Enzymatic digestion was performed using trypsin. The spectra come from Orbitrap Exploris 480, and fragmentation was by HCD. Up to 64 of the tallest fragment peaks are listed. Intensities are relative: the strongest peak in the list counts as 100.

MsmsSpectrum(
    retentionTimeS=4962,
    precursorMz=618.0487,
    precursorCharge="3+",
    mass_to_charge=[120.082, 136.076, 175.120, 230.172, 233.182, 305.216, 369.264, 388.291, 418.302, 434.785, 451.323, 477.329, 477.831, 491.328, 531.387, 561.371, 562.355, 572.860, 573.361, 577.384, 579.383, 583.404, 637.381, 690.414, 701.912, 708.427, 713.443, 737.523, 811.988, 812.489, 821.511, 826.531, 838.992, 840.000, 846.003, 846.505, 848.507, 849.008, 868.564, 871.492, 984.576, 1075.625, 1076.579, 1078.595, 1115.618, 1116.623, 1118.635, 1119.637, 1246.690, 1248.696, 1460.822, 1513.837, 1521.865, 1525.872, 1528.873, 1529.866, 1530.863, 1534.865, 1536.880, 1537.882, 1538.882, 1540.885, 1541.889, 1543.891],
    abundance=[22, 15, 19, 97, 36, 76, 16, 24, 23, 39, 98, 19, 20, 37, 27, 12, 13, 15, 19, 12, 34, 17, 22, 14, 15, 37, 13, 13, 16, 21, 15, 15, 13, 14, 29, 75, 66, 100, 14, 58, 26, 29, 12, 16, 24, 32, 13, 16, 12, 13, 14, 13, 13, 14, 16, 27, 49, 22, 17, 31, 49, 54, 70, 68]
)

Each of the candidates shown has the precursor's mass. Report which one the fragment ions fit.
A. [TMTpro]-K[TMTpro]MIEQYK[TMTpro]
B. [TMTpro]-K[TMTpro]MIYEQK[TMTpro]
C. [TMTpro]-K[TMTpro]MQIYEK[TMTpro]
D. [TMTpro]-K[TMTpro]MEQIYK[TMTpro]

Answer: B

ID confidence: almost certain
What each peak is: y1 (451.323), y2 (579.383), y3 (708.427), y4 (871.492), y5 (984.576), y6 (1115.618), b1 (737.523), b1²⁺ (369.264), b2 (868.564), b2²⁺ (434.785), b3²⁺ (491.328), b4²⁺ (572.860), b5²⁺ (637.381), y2-H2O (561.371), y2-NH3 (562.355), y3-H2O (690.414), imm. Y (136.076), intact tag (305.216), b4²⁺ 13C (573.361), y6 13C (1116.623)